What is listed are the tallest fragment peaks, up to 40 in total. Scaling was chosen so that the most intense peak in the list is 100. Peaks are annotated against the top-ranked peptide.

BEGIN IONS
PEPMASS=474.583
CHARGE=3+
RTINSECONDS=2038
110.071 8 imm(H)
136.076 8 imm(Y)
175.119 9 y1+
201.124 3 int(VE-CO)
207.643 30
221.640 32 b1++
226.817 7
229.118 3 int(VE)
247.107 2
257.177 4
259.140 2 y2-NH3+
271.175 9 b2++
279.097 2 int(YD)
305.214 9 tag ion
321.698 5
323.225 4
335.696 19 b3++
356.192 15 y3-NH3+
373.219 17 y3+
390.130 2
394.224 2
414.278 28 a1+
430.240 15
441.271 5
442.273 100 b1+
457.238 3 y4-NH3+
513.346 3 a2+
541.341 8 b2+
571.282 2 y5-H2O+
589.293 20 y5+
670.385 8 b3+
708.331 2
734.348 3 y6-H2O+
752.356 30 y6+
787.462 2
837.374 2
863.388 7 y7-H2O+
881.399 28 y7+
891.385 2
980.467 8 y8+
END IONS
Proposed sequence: (+304.21)-HVEYDTPTR
Posterior probability: 0.99
Modifications: a TMTpro tag on the N-terminus
Molecular formula: C56[13C]7H97N15[15N]2O20
Monoisotopic mass: 1420.7271 Da
Explained intensity: 82%
Backbone bonds with an ion: 6 of 8
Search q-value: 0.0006
Peptide ends: one end was not made by the enzyme

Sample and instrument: Protease for the digest: trypsin. Note that the instrument was Orbitrap Fusion Lumos.